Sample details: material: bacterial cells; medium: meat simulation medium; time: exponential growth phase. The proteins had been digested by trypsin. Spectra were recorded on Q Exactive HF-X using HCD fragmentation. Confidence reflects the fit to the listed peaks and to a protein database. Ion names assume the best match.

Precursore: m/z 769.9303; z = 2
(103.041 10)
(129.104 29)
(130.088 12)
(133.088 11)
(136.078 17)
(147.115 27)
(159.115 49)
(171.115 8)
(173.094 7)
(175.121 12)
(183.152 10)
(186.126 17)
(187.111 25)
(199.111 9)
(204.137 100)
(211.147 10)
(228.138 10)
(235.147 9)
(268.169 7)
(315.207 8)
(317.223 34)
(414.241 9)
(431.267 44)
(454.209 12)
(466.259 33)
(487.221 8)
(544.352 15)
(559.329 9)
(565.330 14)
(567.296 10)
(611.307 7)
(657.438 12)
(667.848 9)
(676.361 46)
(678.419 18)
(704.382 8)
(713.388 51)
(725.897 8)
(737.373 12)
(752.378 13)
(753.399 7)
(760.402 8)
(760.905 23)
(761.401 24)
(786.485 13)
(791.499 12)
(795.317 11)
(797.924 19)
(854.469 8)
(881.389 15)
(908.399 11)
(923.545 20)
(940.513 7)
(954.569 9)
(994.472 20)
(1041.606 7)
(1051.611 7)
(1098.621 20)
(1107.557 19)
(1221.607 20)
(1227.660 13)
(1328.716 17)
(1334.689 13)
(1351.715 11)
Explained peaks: 175.121 -> y1 | 466.259 -> y4 | 565.330 -> y5 | 678.419 -> y6 | 791.499 -> y7 | 954.569 -> y8 | 1041.606 -> y9 | 1098.621 -> y10 | 1328.716 -> y12 | 713.388 -> y13(2+) | 211.147 -> b2 | 704.382 -> y13-18(2+) | 183.152 -> a2 | 136.078 -> Y immonium
Peptide: IPTEGSYILVGPHR
Conf.: 99%
Other possibilities: none
Mods: none; Calculated monoisotopic mass: 1537.8253 Da; Precursor error: +13.5 ppm; Explained intensity: 22%; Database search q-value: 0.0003; Measured neutral mass: 1537.846 Da